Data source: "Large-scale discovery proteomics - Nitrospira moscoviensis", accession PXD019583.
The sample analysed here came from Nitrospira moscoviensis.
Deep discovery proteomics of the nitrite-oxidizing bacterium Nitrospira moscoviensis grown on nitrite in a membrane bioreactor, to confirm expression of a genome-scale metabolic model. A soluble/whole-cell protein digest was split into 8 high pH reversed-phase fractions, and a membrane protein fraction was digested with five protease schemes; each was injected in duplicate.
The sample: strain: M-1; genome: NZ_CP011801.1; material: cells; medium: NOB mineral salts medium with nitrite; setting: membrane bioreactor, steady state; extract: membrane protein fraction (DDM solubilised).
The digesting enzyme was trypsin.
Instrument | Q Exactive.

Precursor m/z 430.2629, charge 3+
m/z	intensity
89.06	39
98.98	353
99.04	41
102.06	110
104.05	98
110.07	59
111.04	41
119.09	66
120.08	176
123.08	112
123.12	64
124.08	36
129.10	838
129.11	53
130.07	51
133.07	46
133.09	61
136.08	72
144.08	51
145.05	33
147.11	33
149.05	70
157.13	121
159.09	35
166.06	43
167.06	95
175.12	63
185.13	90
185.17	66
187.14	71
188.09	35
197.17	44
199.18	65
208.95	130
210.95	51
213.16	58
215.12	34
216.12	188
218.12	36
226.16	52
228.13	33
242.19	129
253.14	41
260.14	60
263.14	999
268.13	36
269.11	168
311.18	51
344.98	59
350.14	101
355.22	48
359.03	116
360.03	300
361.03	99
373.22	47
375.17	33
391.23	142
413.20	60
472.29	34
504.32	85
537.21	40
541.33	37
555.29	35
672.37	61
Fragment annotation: {"imm. E": 102.06, "imm. M": 104.05, "imm. F": 120.08, "b4-NH3^2": 228.13, "b2": 260.14, "y2": 263.14, "b3-H2O": 355.22, "b3": 373.22, "y3": 391.23, "b4": 472.29, "y4": 504.32, "b6": 672.37}
Potential peptides:
1) MKLVEAIIKPF: confident
Theoretical neutral mass: 1287.7625 Da | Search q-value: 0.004 | Protein's organism: Nitrospira moscoviensis | Order not fixed by the main ion series: M1-K2, E5-A6, P10-F11